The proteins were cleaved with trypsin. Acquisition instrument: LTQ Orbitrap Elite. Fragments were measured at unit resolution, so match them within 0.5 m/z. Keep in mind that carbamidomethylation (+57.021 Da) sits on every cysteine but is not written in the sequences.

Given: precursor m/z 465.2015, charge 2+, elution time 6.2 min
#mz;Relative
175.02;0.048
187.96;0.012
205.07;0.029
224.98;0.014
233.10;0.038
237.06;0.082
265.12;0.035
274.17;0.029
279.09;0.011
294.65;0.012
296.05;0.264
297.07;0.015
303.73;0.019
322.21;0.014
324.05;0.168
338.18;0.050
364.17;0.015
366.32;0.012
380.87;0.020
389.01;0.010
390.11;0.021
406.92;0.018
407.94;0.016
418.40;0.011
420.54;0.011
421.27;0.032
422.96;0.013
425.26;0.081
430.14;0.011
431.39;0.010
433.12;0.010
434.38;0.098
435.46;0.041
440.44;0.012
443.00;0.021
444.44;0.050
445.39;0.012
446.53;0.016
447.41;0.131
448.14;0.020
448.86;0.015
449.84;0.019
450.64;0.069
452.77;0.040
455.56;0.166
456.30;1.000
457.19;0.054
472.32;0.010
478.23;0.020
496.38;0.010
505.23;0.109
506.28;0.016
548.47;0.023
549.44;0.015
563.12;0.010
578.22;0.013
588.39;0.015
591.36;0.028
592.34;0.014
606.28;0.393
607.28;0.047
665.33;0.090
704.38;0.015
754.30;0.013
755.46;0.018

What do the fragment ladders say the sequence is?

Precursor neutral mass is 928.388 Da (m/z 465.2015, charge state 2+).

For the y series, read from the C-terminus and start from water plus a proton (19.018):
y1 175.02: +156.00 = R
y2 274.17: +99.15 = V
y3 434.38: +160.21 = C(+57.02)
y4 505.23: +70.85 = A
y5 606.28: +101.05 = T
From: last y ion; to: whole peptide (MH+); difference: 323.12 = possibly C(+57.02) + Y, or H + W

b series read N-terminus first; origin at a proton (1.007):
b2 324.05: +323.04 = possibly C(+57.02) + Y, or H + W
b3 425.26: +101.21 = T

Partial sequence: {323.04}TACVR.

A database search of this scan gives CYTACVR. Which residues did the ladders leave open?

C[+57.0215]Y weighs 323.094, for the gap of 323.04.
Total: 928.390 Da calculated, 928.388 Da from the precursor.

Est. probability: 0.99
Marked peaks: 456.30 parent-H2O++, 606.28 y5, 296.05 a2, 324.05 b2, 505.23 y4, 434.38 y3, 425.26 b3, 175.02 y1, 607.28 y5 isotope, 274.17 y2, 506.28 y4 isotope